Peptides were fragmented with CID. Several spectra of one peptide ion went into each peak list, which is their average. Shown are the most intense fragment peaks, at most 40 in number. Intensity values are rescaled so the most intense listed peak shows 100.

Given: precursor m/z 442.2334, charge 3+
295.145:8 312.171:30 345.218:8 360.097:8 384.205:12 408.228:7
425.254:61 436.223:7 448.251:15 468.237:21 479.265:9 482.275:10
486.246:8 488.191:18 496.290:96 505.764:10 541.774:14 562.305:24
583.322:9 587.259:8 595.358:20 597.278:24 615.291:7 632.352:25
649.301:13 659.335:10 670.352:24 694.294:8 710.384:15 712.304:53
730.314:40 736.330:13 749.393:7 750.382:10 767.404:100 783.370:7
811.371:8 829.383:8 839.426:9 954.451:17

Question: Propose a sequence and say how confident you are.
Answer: ELKDEDVALHR (confidence 99%)

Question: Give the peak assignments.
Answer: 295.145 [y2-NH3]; 312.171 [y2]; 360.097 [int DED]; 408.228 [y3-NH3]; 425.254 [y3]; 436.223 [precursor-H2O+++]; 468.237 [b4-H2O]; 479.265 [y4-NH3]; 486.246 [b4]; 488.191 [int KDED]; 496.290 [y4]; 541.774 [y9++]; 595.358 [y5]; 597.278 [b5-H2O]; 615.291 [b5]; 710.384 [y6]; 712.304 [b6-H2O]; 730.314 [b6]; 811.371 [b7-H2O]; 829.383 [b7]; 839.426 [y7]; 954.451 [y8]

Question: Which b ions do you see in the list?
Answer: b4, b5, b6 and b7.

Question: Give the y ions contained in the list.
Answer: y2, y3, y4, y5, y6, y7, y8 and y9.